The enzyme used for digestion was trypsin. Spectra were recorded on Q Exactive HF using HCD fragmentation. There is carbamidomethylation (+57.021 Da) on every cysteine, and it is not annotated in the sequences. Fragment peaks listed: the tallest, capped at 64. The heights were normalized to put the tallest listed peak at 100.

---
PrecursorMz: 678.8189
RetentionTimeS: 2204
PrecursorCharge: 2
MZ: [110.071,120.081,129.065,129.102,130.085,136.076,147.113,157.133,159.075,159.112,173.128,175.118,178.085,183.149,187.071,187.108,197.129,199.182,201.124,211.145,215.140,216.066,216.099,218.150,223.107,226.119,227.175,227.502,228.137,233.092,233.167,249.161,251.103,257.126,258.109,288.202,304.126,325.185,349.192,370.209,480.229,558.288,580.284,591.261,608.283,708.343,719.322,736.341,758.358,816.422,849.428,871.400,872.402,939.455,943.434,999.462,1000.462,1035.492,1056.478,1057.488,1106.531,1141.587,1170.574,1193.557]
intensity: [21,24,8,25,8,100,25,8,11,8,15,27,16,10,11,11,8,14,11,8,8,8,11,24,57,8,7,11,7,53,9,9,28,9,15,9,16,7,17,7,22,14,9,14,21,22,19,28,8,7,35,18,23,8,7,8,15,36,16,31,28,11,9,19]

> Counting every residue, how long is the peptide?
12 residues in total.

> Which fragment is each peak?
147.11 [y1 +K]; 218.15 [y2 +A]; 349.19 [y3 +M]; 480.23 [y4 +M]; 608.28 [y5 +Q]; 736.34 [y6 +Q]; 849.43 [y7 +L]; 1035.49 [y9 +GE]; 1106.53 [y10 +A]; 1193.56 [y11 +S]; 251.10 [b2 +YS]; 129.10 [y1-H2O]; 130.09 [y1-NH3]; 201.12 [y2-NH3]; 591.26 [y5-NH3]; 719.32 [y6-NH3]; 233.09 [b2-H2O]; 304.13 [b3-H2O]; 223.11 [a2]; 129.07 [int(AG)]; 159.08 [int(SA)]; 187.07 [int(GE)]; 216.10 [int(SAG)]; 257.13 [int(QQ)]; 258.11 [int(AGE)]; 370.21 [int(LQQ)]; 136.08 [imm Y]

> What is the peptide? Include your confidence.
YSAGELQQMMAK
Match confidence: 99%
Probable co-eluting peptide: VSLGGAYGAGGFGSR (2+), giving 175.12 [y1]; 187.11 [b2]; 580.28 [y6]; 708.34 [y8]; 871.40 [y9]; 999.46 [y11]; 1056.48 [y12]